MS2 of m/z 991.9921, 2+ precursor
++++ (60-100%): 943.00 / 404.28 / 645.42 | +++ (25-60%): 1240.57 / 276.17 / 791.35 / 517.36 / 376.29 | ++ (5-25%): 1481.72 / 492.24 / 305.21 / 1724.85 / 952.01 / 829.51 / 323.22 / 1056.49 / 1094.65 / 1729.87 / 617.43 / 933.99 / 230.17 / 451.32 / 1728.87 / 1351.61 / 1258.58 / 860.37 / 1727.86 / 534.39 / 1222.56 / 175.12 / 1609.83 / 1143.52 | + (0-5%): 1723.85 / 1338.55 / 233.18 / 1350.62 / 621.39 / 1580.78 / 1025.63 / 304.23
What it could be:
1. [TMTpro]-VLQPSPVS[Phospho]PSDTDTR: 0.99
Intensity explained: 80%; Bonds covered: 9 of 14; Neutral mass: 1981.970 Da; Residues the ladder does not order: P4-S5, P6-V7, P9-D11, T12-D13
Ions assigned: y_1 = 175.12 | y_2 = 276.17 | whole tag = 305.21 | a_1 = 376.29 | b_1 = 404.28 | y_4 = 492.24 | b_2 = 517.36 | a_3 = 617.43 | b_3 = 645.42 | y_7 = 791.35 | b_5 = 829.51 | y_8-H3PO4 = 860.37 | prec-H3PO4(2+) = 943.00 | b_7 = 1025.63 | y_10-H3PO4 = 1056.49 | b_8-H3PO4 = 1094.65 | y_11-H3PO4 = 1143.52 | y_12-H3PO4 = 1240.57 | y_12 = 1338.55 | y_14-H3PO4 = 1481.72 | b_13-H3PO4 = 1609.83

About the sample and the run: Sample details: fraction: 1. Proteins were digested with trypsin. Precursors were fragmented using HCD.